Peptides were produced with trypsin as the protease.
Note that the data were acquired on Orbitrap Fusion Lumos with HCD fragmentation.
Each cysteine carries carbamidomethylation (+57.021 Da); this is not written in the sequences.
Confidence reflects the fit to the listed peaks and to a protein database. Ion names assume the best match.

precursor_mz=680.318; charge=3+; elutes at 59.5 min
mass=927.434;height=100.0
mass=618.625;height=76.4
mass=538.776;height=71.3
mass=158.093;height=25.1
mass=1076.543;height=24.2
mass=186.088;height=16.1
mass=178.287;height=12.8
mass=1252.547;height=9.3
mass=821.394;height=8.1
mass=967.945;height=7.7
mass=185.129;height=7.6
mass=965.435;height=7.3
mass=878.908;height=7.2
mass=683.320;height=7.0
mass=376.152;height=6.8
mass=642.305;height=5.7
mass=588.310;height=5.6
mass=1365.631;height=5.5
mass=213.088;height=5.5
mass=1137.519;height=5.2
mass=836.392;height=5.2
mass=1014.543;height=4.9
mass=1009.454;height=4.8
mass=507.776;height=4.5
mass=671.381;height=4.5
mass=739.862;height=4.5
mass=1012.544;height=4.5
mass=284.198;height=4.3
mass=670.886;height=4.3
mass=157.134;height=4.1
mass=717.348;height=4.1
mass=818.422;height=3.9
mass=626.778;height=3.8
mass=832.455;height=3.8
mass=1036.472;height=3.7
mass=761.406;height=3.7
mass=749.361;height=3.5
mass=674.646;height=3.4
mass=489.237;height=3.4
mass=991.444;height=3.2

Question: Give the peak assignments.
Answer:
158.093,a(2)
186.088,b(2)
213.088,internal-PD
376.152,internal-PDY
489.237,internal-PDYL
618.625,y(16)^3+
626.778,y(11)^2+
642.305,y(17)^3+
674.646,parent-17^3+
683.320,y(12)^2+
717.348,internal-PDYLLD
739.862,y(13)^2+
749.361,y(6)
821.394,y(14)^2+
836.392,y(7)
878.908,y(15)^2+
927.434,y(16)^2+
965.435,y(8)
1036.472,y(9)
1137.519,y(10)
1252.547,y(11)
1365.631,y(12)

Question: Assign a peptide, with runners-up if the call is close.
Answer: NAPDYLLDTAESSYHQSK
Confidence: 99%